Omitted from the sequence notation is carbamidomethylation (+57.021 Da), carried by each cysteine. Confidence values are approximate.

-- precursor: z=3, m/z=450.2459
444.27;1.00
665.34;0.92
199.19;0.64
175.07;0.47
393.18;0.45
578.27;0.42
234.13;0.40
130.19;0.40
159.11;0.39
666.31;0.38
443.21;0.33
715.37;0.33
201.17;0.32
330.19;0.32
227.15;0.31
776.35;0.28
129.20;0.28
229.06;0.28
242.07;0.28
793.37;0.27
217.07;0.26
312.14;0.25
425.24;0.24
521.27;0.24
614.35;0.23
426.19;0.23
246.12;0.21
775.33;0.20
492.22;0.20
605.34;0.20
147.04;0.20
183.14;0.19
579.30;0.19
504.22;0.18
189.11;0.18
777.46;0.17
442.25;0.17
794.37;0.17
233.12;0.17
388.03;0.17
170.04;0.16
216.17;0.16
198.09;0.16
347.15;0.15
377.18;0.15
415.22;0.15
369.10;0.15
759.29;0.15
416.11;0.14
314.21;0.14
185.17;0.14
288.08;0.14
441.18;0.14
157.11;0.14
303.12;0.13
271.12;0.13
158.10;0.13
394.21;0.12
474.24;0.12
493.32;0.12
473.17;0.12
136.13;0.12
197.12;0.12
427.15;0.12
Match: ILSEIQSGQFAR
Reliability: high
PTMs: none
Theoretical neutral mass: 1347.7147 Da
Matched intensity: 47%
Bond coverage: 10 of 11
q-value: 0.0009
Neutral mass: 1347.716 Da
Peaks accounted for:
444.27;1.00 parent-H2O 3+
665.34;0.92 y6
199.19;0.64 a2
175.07;0.47 y1
393.18;0.45 y3
578.27;0.42 y5
234.13;0.40 ?
130.19;0.40 ?
159.11;0.39 ?
666.31;0.38 y6 isotope
443.21;0.33 b4
715.37;0.33 ?
201.17;0.32 ?
330.19;0.32 ?
227.15;0.31 b2
776.35;0.28 ?
129.20;0.28 ?
229.06;0.28 y2-NH3
242.07;0.28 ?
793.37;0.27 y7
217.07;0.26 ?
312.14;0.25 ?
425.24;0.24 b4-H2O
521.27;0.24 y4
614.35;0.23 ?
426.19;0.23 ?
246.12;0.21 y2
775.33;0.20 ?
492.22;0.20 ?
605.34;0.20 ?
147.04;0.20 ?
183.14;0.19 ?
579.30;0.19 y5 isotope
504.22;0.18 y4-NH3
189.11;0.18 ?
777.46;0.17 ?
442.25;0.17 ?
794.37;0.17 y7 isotope
233.12;0.17 ?
388.03;0.17 ?
170.04;0.16 ?
216.17;0.16 ?
198.09;0.16 ?
347.15;0.15 ?
377.18;0.15 ?
415.22;0.15 a4 or b8 2+
369.10;0.15 ?
759.29;0.15 ?
416.11;0.14 ?
314.21;0.14 b3
185.17;0.14 ?
288.08;0.14 ?
441.18;0.14 ?
157.11;0.14 y1-H2O
303.12;0.13 ?
271.12;0.13 ?
158.10;0.13 ?
394.21;0.12 y3 isotope
474.24;0.12 ?
493.32;0.12 ?
473.17;0.12 ?
136.13;0.12 ?
197.12;0.12 y3 2+
427.15;0.12 ?

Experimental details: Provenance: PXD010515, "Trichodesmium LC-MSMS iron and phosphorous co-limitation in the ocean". Species sampled: Trichodesmium erythraeum IMS101. Trichodesmium erythraeum IMS101 was grown under replete, iron-limited, phosphorus-limited and Fe/P co-limited conditions. Cell lines had been selected under 380 or 750 ppm CO2 for about 7 years. The study compares label-free proteomes across nutrient and CO2 treatments with three biological replicates each. Recorded for this sample: strain: IMS101. Protease: trypsin. Instrument | Orbitrap Fusion. The fragment scans are low resolution (about ±0.5 m/z).